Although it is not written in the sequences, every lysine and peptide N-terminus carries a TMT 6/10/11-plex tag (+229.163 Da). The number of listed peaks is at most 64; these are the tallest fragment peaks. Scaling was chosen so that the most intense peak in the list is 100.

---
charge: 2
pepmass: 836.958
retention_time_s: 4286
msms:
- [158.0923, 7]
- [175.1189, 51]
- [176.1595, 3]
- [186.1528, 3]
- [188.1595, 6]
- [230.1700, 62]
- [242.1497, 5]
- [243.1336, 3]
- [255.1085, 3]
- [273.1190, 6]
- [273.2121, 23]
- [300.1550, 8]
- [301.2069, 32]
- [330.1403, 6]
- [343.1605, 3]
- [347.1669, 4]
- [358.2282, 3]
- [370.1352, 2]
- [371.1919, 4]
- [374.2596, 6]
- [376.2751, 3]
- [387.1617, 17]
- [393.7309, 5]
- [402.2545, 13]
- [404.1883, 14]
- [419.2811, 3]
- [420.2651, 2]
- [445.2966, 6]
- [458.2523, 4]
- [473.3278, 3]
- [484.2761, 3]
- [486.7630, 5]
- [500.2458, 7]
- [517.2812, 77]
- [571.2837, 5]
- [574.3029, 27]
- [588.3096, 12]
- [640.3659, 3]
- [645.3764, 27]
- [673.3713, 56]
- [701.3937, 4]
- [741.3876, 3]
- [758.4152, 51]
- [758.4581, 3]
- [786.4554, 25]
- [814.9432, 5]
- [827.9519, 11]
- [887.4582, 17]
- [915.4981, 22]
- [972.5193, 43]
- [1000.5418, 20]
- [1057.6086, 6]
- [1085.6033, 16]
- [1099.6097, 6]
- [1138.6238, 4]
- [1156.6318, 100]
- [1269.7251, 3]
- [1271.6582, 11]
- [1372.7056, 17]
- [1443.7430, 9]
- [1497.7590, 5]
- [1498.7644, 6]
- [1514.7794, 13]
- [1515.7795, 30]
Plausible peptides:
1) ATDGVIEGIAIGGDR 99%
Mods: only the fixed ones; Molecular formula: C68[13C]4H122N19[15N]O25; Monoisotopic mass: 1671.8995 Da; Bond coverage: 13 of 14; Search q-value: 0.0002; Neutral mass: 1671.901 Da
Annotation:
mz,ion
158.0923,y1-NH3
175.1189,y1
230.1700,cleaved tag
242.1497,int(GIA)
243.1336,int(IE)
273.1190,y2-NH3
273.2121,a1
300.1550,int(IEG)
301.2069,b1
330.1403,y3-NH3
343.1605,int(IGGD)
347.1669,y3
371.1919,int(EGIA)
374.2596,a2
387.1617,y4-NH3
402.2545,b2
404.1883,y4
500.2458,y5-NH3
517.2812,b3
571.2837,y6-NH3
574.3029,b4
588.3096,y6
645.3764,a5
673.3713,b5
701.3937,y7
741.3876,y8-NH3
758.4152,y8
758.4581,a6
786.4554,b6
827.9519,precursor-H2O++
887.4582,y9
915.4981,b7
972.5193,b8
1000.5418,y10
1057.6086,a9
1085.6033,b9
1099.6097,y11
1138.6238,b10-H2O
1156.6318,b10
1269.7251,b11
1271.6582,y13
1372.7056,y14

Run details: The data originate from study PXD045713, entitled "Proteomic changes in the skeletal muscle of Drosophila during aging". The sample originates from Drosophila melanogaster. Sample details: run type: fraction series; strain: w1118; material: thorax (skeletal muscle), male; mixed conditions: age 1 week and 8 weeks; fraction: 9. Proteins were subjected to digestion with trypsin. For these measurements the instrument was Orbitrap Fusion and fragmentation was done by HCD.